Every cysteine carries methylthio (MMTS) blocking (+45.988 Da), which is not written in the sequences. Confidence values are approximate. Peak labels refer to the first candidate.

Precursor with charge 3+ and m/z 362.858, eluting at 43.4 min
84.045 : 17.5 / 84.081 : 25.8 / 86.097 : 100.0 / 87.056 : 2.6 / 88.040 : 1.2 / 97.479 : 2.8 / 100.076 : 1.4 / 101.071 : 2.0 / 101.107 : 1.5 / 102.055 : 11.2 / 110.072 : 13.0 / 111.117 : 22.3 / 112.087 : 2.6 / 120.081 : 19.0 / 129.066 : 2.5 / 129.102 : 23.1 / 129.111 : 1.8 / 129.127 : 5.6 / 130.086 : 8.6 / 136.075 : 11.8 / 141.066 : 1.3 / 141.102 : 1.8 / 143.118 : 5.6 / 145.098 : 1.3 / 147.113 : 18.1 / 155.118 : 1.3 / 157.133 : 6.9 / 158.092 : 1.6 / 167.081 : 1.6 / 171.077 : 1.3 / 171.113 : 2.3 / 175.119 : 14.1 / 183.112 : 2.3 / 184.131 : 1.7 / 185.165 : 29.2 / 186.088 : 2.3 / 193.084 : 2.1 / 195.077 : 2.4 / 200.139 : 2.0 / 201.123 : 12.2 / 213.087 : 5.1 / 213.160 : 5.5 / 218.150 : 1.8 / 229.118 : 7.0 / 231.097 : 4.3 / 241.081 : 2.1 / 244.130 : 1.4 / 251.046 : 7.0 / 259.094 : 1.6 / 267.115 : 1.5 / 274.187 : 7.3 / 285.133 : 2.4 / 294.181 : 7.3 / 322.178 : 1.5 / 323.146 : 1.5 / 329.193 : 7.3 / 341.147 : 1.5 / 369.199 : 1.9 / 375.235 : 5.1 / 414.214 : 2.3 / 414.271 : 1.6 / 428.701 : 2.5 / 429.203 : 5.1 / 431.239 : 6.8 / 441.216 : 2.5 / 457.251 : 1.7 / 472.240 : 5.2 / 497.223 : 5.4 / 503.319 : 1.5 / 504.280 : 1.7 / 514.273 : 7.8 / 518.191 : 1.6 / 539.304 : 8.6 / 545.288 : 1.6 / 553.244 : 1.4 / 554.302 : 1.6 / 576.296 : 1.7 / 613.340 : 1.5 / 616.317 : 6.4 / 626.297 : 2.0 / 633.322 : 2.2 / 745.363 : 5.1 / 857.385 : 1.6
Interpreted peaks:
84.045  E-18 immonium
84.081  K-17 immonium
86.097  L/I immonium
87.056  N immonium
101.107  K immonium
102.055  E immonium
110.072  H immonium
120.081  F immonium
129.102  y1-18
130.086  y1-17
147.113  y1
158.092  AN-28 internal
185.165  a2
186.088  AN internal
201.123  VE-28 internal
213.160  b2
229.118  VE internal
231.097  EE-28 internal
241.081  EE-18 internal
259.094  EE internal
285.133  HF internal
294.181  y2
323.146  ANH internal
414.214  y3-17
428.701  y7-18^2
431.239  y3
545.288  y4
616.317  y5
745.363  y6
857.385  y7-17
Best candidate: LVEEANHFK
Match probability: 99%
PTMs: none | Molecular formula: C49H75N13O15 | Monoisotopic mass: 1085.5506 Da | From protein: Outer spore wall assembly protein SHE10 (SHE10, P53075) | Protein's organism: Saccharomyces cerevisiae | Order not fixed by the main ion series: L1-V2

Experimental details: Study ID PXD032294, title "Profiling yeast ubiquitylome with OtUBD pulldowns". Source species: Saccharomyces cerevisiae. Experimental condition: material: whole cell lysate, affinity pulldown eluate; medium: YPD; time: mid-exponential phase. The protease here was trypsin. Run on Q Exactive.